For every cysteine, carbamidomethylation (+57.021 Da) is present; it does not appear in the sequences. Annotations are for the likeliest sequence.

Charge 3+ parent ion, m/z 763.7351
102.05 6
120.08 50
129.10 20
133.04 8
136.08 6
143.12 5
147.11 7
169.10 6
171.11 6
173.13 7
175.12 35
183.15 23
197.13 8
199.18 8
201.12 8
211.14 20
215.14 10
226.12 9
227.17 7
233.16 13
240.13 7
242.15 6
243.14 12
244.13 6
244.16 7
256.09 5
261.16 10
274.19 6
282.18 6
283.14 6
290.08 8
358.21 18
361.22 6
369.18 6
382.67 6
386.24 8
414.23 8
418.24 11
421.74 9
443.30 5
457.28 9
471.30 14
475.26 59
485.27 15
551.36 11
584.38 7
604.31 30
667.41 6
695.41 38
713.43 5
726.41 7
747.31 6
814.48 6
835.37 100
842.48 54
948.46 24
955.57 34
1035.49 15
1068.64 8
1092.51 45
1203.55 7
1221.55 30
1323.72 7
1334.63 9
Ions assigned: 175.12 y1 +R; 274.19 y2 +V; 361.22 y3 +S; 418.24 y4 +G; 475.26 y5 +G; 604.31 y6 +E; 382.67 y7^2+ +C; 835.37 y8 +A; 948.46 y9 +L; 1035.49 y10 +S; 1092.51 y11 +G; 1221.55 y12 +E; 1334.63 y13 +L; 244.13 b2 +DK; 414.23 b4 +GI; 485.27 b5 +A; 243.14 b5^2+; 695.41 b7 +PI; 842.48 b8 +F; 421.74 b8^2+; 955.57 b9 +L; 1068.64 b10 +L; 747.31 y7-NH3; 1203.55 y12-H2O; 226.12 b2-H2O; 283.14 b3-H2O; 1323.72 b13-H2O; 386.24 a4; 457.28 a5; 667.41 a7; 814.48 a8; 143.12 internal GI-CO; 169.10 internal AP; 171.11 internal GI; 173.13 internal SL-CO; 183.15 internal PI-CO; 199.18 internal LL-CO; 201.12 internal SL; 211.14 internal PI; 227.17 internal LL; 233.16 internal IF-CO; 242.15 internal GIA; 261.16 internal IF; 282.18 internal IAP; 290.08 internal CE; 358.21 internal PIF; 471.30 internal PIFL; 584.38 internal PIFLL; 713.43 internal PIFLLE; 102.05 E immonium; 120.08 F immonium; 133.04 C(cam) immonium
Candidates:
- DKGIAPIFLLEGSLACEGGSVR: almost certain
Mods: only the fixed ones
Formula: C100H165N27O32S
Calculated monoisotopic mass: 2288.1835 Da
Share of listed intensity explained: 90%
Cleavages seen: 18 of 21

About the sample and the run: Sample conditions: run type: standard. Fragmentation was done with HCD. Sample: chemically synthesised peptides.